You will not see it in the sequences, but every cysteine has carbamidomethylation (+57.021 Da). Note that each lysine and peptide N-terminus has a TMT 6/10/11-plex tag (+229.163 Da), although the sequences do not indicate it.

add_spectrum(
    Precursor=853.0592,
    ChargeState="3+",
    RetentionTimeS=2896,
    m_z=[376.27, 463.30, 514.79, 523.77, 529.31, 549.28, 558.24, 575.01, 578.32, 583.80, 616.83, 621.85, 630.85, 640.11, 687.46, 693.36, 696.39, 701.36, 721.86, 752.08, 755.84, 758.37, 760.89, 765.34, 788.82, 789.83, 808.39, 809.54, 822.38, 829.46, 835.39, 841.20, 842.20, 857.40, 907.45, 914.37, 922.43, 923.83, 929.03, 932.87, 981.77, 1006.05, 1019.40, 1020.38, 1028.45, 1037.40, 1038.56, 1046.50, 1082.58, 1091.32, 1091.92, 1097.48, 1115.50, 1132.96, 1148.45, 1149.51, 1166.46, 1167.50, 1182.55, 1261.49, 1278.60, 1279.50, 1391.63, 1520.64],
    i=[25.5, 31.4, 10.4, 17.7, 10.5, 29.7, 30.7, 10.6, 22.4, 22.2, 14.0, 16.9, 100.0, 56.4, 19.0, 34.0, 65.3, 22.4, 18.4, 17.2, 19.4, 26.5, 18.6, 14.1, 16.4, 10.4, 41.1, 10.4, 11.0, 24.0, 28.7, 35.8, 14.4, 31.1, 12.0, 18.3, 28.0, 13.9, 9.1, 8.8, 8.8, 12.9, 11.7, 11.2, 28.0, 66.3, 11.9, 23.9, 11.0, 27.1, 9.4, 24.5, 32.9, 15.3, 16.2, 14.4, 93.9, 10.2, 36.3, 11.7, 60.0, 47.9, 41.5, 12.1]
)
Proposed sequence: SPDGDGVGNSYIEDNDDDSK
Chance of being right: 99%
Modified residues: only the fixed ones; Molecular formula: C99[13C]8H163N25[15N]2O45; Explained intensity: 75%; Bond coverage: 16 of 19; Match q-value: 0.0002; Source protein: F-box only protein 9 (FBXO9, Q9UK97); Species: Homo sapiens; Measured neutral mass: 2556.156 Da; Stretches of unproven order: S1-D3, G4-D5
Annotation: b11-H2O²⁺ 630.85, y8 1166.46, y7 1037.40, b12²⁺ 696.39, b11 1278.60, b11²⁺ 640.11, b12 1391.63, y5 808.39, y4 693.36, b10 1115.50, y2 463.30, b7 857.40, b10²⁺ 558.24, b10-H2O²⁺ 549.28, b9 1028.45, y6 922.43, b19²⁺ 1091.32, b6 758.37, y1 376.27, b10-H2O 1097.48, a7 829.46, y3 578.32, b5 701.36, y8²⁺ 583.80, b12-H2O²⁺ 687.46, b13²⁺ 760.89, y10²⁺ 721.86, b8 914.37, b13-H2O²⁺ 752.08, y8-H2O 1148.45, y11²⁺ 765.34, y17-H2O²⁺ 1006.05, b13 1520.64, y7 M+1 1038.56, y7-H2O 1019.40, b19-H2O²⁺ 1082.58, y12²⁺ 822.38, b3 529.31, y5 M+1 809.54, y8 M+1 1167.50, y15²⁺ 929.03, b16²⁺ 932.87

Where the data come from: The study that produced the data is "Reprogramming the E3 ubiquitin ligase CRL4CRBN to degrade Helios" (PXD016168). The sample was taken from Homo sapiens. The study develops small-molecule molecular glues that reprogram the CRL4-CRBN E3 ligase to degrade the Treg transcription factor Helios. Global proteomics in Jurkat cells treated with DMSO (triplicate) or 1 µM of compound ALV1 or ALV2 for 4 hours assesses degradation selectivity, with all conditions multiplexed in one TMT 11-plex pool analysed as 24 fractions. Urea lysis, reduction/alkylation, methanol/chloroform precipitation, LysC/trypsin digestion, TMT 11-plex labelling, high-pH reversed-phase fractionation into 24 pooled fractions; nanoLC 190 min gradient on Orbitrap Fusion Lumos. Recorded for this sample: run type: fraction series; strain: Jurkat; material: cells; health: T-cell acute lymphoblastic leukemia cell line; time: 4 hours; tmt channels: vehicle (DMSO) x3, ALV1 1 µM, ALV2 1 µM; fraction: 1. Enzyme used for proteolysis: trypsin. Fragmentation by CID; spectra measured on Orbitrap Fusion Lumos. MS2 resolution: low (0.5 m/z tolerance).